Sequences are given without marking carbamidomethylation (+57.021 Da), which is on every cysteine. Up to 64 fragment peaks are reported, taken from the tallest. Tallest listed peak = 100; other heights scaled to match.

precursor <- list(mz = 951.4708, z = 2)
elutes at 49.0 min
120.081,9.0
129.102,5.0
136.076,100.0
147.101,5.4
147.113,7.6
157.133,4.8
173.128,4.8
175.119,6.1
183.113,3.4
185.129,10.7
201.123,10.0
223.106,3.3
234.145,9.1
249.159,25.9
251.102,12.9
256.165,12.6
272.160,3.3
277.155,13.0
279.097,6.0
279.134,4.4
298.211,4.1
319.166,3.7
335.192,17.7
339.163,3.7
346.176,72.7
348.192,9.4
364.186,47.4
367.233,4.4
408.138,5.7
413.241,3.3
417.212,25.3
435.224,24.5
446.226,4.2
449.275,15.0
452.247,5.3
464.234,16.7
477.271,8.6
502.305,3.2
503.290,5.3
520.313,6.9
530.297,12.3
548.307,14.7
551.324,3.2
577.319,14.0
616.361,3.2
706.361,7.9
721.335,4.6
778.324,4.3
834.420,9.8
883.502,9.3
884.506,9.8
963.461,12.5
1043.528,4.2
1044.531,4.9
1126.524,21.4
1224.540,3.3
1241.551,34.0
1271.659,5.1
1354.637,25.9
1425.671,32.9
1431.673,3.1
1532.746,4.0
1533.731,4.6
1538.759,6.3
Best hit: LSYIALDYEQELETSK (0.99)
Modified residues: none
Calculated monoisotopic mass: 1900.9306 Da
Precursor error: -1.9 ppm
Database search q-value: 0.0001
From protein: Actin-12 (ACT12, P53497)
Position in protein: 218-233
Protein's organism: Arabidopsis thaliana
Order not fixed by the main ion series: L1-S2
Peak annotations: y1-H2O+ (129.102); immonium Y (136.076); y1+ (147.113); int IA-CO (157.133); a2+ (173.128); b2-H2O+ (183.113); int IA (185.129); b2+ (201.123); int SY-CO (223.106); y2+ (234.145); int YI-CO (249.159); int SY (251.102); int YI (277.155); int DY (279.097); int IAL (298.211); y3+ (335.192); b3-H2O+ (346.176); int YIA (348.192); b3+ (364.186); int DYE (408.138); int IALD (413.241); int SYIA (435.224); y4-H2O+ (446.226); a4+ (449.275); y4+ (464.234); b4+ (477.271); a5+ (520.313); b5-H2O+ (530.297); b5+ (548.307); y5+ (577.319); y6+ (706.361); y7+ (834.420); y8+ (963.461); y9+ (1126.524); y10+ (1241.551); y11+ (1354.637); y12+ (1425.671); y13+ (1538.759)

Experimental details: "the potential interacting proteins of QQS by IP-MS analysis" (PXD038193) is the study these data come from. This sample is of Arabidopsis thaliana origin. Sample conditions: material: anthers; time: flower stage 12-15; genotype: QQS overexpression (35S:QQS-GFP); extract: anti-GFP immunoprecipitation. Enzymatic digestion was performed using trypsin. These are HCD spectra acquired on LTQ.